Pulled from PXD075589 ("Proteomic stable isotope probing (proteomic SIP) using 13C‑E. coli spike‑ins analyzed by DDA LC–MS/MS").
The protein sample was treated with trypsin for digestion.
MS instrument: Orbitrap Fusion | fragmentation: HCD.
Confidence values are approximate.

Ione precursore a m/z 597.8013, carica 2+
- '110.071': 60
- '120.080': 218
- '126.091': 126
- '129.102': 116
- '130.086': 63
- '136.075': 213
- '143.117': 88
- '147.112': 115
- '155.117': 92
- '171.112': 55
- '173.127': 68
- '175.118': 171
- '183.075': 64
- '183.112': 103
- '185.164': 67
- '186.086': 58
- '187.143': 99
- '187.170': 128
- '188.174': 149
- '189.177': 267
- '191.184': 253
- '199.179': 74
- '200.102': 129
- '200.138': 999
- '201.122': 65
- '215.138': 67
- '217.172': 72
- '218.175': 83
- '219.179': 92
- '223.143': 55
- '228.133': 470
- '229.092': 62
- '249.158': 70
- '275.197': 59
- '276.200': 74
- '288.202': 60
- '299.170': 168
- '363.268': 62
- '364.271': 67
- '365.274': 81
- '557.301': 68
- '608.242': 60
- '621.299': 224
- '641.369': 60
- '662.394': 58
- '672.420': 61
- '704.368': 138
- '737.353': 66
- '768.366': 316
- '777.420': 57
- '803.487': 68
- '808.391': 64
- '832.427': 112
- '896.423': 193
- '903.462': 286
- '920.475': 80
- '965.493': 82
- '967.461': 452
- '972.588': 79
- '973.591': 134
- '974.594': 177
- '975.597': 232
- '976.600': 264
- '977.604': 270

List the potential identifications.
NIAQFGEM[+15.9949]IR
Assignment confidence: very high, 99%

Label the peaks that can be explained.
120.080  F immonium
175.118  y1
200.138  a2
228.133  b2
288.202  y2
299.170  b3
557.301  y5-CH4SO
621.299  y5
704.368  y6-CH4SO
768.366  y6
832.427  y7-CH4SO
896.423  y7
903.462  y8-CH4SO
967.461  y8

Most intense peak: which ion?
The annotation at m/z 200.138 is a2, which stands for the first 2 residues (NI), charge 1+, minus CO.